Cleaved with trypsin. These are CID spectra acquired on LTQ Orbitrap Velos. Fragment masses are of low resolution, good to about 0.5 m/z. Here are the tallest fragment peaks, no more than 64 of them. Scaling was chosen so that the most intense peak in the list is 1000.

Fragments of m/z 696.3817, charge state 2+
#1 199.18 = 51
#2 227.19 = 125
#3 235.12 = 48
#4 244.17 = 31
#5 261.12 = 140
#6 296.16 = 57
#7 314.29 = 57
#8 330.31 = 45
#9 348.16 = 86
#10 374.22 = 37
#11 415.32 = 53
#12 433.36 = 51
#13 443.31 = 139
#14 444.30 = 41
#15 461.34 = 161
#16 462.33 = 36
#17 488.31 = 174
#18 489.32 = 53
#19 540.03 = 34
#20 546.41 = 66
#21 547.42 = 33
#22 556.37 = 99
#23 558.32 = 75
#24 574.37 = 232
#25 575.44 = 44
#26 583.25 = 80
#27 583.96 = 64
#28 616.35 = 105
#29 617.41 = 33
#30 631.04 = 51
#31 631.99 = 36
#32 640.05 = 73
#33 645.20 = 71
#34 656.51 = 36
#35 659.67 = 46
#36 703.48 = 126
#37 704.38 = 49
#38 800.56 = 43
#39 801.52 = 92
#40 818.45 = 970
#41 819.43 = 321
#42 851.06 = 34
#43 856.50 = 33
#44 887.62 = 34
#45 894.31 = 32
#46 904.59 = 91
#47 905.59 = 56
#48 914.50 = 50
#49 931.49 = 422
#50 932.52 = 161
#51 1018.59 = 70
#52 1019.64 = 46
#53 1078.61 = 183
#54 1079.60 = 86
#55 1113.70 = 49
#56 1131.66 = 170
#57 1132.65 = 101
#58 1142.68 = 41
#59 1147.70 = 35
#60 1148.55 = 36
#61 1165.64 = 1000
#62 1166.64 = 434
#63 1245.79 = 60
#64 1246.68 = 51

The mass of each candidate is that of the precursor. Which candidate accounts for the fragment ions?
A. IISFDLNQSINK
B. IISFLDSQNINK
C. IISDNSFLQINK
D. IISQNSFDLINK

Best fit: B

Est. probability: 99%
Peaks accounted for: 199.18 is a2, 227.19 is b2, 244.17 is y2-NH3, 261.12 is y2, 296.16 is b3-H2O, 314.29 is b3, 374.22 is y3, 433.36 is a4, 443.31 is b4-H2O, 461.34 is b4, 462.33 is b4+i, 488.31 is y4, 489.32 is y4+i, 546.41 is a5, 556.37 is b5-H2O, 574.37 is b5, 575.44 is b5+i, 616.35 is y5, 617.41 is y5+i, 640.05 is y11^2, 703.48 is y6, 704.38 is y6+i, 801.52 is y7-NH3, 818.45 is y7, 819.43 is y7+i, 887.62 is b8-NH3, 904.59 is b8, 905.59 is b8+i, 914.50 is y8-NH3, 931.49 is y8, 932.52 is y8+i, 1018.59 is b9, 1019.64 is b9+i, 1078.61 is y9, 1079.60 is y9+i, 1113.70 is b10-H2O, 1131.66 is b10, 1132.65 is b10+i, 1147.70 is y10-H2O, 1148.55 is y10-NH3, 1165.64 is y10, 1166.64 is y10+i, 1245.79 is b11, 1246.68 is b11+i